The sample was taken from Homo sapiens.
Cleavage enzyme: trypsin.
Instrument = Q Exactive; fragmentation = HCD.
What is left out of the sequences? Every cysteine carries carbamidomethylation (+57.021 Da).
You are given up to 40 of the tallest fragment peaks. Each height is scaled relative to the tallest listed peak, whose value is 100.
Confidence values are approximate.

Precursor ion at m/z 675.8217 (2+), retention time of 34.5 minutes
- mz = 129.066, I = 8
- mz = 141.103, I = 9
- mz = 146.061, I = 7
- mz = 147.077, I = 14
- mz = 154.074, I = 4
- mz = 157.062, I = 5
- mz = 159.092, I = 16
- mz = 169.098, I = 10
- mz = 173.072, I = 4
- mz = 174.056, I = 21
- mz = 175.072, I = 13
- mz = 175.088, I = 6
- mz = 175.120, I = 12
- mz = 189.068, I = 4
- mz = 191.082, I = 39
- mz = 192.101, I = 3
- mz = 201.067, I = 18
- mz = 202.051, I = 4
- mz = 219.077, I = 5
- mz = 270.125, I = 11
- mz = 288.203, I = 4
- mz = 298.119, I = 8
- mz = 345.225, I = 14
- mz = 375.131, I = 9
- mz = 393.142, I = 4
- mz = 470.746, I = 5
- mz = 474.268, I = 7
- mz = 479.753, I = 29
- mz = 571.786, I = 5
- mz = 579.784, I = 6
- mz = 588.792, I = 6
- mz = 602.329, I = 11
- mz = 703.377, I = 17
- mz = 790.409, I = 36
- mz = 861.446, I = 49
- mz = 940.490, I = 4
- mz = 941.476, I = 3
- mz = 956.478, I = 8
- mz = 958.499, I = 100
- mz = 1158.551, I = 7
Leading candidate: SSW[+31.9898]PASTQEGLR, 0.90
Calculated monoisotopic mass: 1349.6212 Da
Mass error: +5.7 ppm
Bonds covered: 10 of 11
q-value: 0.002
Observed mass: 1349.629 Da
Assignments: int(PA-CO) (141.103), a2+ (147.077), b2-H2O+ (157.062), imm(W) (159.092), int(PA) (169.098), b2+ (175.072), y1+ (175.120), y2+ (288.203), y3+ (345.225), b3-H2O+ (375.131), b3+ (393.142), y9-H2O++ (470.746), y4+ (474.268), y9++ (479.753), y10-H2O++ (579.784), y10++ (588.792), y5+ (602.329), y6+ (703.377), y7+ (790.409), y8+ (861.446), y9-H2O+ (940.490), y9-NH3+ (941.476), y9+ (958.499), y10-H2O+ (1158.551)